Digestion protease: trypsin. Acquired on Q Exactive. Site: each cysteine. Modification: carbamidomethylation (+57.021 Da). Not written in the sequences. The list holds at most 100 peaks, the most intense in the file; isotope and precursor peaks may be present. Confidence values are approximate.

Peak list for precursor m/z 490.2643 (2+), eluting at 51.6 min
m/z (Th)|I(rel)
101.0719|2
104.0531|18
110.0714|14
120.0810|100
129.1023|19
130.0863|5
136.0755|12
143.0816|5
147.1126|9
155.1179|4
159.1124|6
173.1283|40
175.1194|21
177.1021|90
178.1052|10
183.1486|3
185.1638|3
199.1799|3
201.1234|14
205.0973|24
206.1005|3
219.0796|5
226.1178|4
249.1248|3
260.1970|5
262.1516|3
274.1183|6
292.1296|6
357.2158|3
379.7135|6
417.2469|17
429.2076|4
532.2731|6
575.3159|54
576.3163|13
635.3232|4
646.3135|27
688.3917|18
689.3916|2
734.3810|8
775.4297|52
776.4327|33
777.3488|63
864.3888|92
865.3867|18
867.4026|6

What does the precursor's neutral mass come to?
In daltons, 978.514, from (m/z − 1.00728) × 2.

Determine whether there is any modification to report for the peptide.
Modifications to report: none.

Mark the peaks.
147.11 is y1+ | 260.20 is y2+ | 575.32 is y5+ | 775.43 is y7+ | 205.10 is b2+ | 292.13 is b3+ | 129.10 is y1-H2O+ | 130.09 is y1-NH3+ | 357.22 is y3-NH3+ | 274.12 is b3-H2O+ | 177.10 is a2+ | 173.13 is int. SI-CO | 201.12 is int. SI | 429.21 is int. ISNN | 120.08 is imm F | 178.11 is a2+ M+1 | 206.10 is b2+ M+1 | 576.32 is y5+ M+1 | 776.43 is y7+ M+1

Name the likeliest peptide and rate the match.
GFSISNNLK
Match confidence: 0.99

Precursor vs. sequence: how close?
The calculated m/z is 490.2640, so the error is +0.6 ppm.